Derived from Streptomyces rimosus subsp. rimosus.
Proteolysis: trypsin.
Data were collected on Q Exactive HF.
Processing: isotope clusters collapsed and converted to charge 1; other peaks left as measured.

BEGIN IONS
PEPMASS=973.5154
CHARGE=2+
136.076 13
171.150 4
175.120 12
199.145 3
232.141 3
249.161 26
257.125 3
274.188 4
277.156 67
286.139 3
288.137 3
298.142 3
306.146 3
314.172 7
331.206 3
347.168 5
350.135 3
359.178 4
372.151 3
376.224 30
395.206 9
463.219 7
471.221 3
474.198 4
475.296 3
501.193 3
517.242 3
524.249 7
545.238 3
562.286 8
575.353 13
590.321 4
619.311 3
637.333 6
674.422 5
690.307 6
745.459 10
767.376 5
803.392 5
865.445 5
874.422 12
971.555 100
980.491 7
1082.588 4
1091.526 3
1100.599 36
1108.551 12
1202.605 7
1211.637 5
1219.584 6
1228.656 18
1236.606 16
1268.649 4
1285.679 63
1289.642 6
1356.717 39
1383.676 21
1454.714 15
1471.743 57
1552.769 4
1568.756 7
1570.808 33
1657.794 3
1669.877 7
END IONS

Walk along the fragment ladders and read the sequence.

The neutral mass of the precursor (m/z 973.5154, 2+) is 1945.016 Da.

y series read C-terminus first; origin at water plus a proton (19.018):
y1 175.120: +156.102 = R
y2 274.188: +99.068 = V
y? 575.353: +301.165 = a gap, left open
y? 674.422: +99.069 = V
y? 745.459: +71.037 = A
y? 971.555: +226.096 = a gap (could be E + P, in either order)
y? 1100.599: +129.044 = E
y? 1228.656: +128.057 = Q
y? 1285.679: +57.023 = G
y? 1356.717: +71.038 = A
y? 1471.743: +115.026 = D
y? 1570.808: +99.065 = V
y? 1669.877: +99.069 = V
Last y -> MH+ (whole peptide): 276.15 = a gap (could be L/I + Y, in either order)

b ions: N-terminus first, starting mass one proton (1.007):
b2 277.156: +276.149 = a gap (could be L/I + Y, in either order)
b3 376.224: +99.068 = V
b4 475.296: +99.072 = V
b5 590.321: +115.025 = D

These singly charged ions give only part of the sequence: (276.149 Da)VVDAGQE(226.096 Da)AV(301.165 Da)VR.

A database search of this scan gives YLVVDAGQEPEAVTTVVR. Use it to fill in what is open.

YL accounts for the 276.149 gap (calc. 276.147).
PE accounts for the 226.096 gap (calc. 226.095).
TTV accounts for the 301.165 gap (calc. 301.164).
The whole peptide comes to 1945.016 Da, against 1945.016 measured.

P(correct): 99%
Fragment matches: y1 = 175.120, y2 = 274.188, y5 = 575.353, y6 = 674.422, y7 = 745.459, y9 = 971.555, y10 = 1100.599, y11 = 1228.656, y12 = 1285.679, y13 = 1356.717, y14 = 1471.743, y15 = 1570.808, y16 = 1669.877, b2 = 277.156, b3 = 376.224, b4 = 475.296, b5 = 590.321, y10-18 = 1082.588, y11-17 = 1211.637, y12-17 = 1268.649, b14-18 = 1454.714, a2 = 249.161, internal VV-28 = 171.150, internal VV = 199.145, internal AGQ = 257.125, internal VDA = 286.139, internal PEA = 298.142, internal VVD = 314.172, internal DAGQ = 372.151, imm. Y = 136.076